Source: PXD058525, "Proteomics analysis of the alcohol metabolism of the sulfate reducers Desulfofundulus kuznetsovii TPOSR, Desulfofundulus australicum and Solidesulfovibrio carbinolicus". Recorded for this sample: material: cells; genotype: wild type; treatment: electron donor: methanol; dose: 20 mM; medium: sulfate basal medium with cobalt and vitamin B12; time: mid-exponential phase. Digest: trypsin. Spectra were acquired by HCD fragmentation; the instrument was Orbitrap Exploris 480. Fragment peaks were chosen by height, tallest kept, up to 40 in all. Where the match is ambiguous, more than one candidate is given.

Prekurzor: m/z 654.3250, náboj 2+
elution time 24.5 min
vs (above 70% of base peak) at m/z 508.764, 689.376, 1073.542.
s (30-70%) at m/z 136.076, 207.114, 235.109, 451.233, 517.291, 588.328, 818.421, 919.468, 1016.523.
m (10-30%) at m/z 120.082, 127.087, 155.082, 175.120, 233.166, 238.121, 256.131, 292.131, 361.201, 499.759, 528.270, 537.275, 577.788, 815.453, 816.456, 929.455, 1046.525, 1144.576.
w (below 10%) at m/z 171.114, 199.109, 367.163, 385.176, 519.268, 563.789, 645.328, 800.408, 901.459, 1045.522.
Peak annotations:
1073.542	y10
689.376	y6
508.764	y9^2
136.076	immonium Y
818.421	y7
919.468	y8
207.114	a2
588.328	y5
517.291	y4
235.109	b2
1016.523	y9
451.233	y8-H2O^2
528.270	y10-H2O^2
537.275	y10^2
361.201	y2
155.082	internal GP
1144.576	y11
127.087	internal GP-CO
292.131	b3
256.131	internal GPT
175.120	y1
499.759	y9-H2O^2
238.121	internal GPT-H2O
800.408	y7-H2O
199.109	internal PT
171.114	internal PT-CO
901.459	y8-H2O
385.176	internal GPTE
563.789	y11-H2O^2
Interpretation: YAGPTETAGVWR
Estimated probability: 99%
Could also be: none in contention
Modifications: none
Monoisotopic mass: 1306.6306 Da
Error: +3.7 ppm
Matched intensity: 89%
Bonds covered: 10 of 11
Precursor neutral mass: 1306.635 Da
Residues whose order the peaks leave open: G9-V10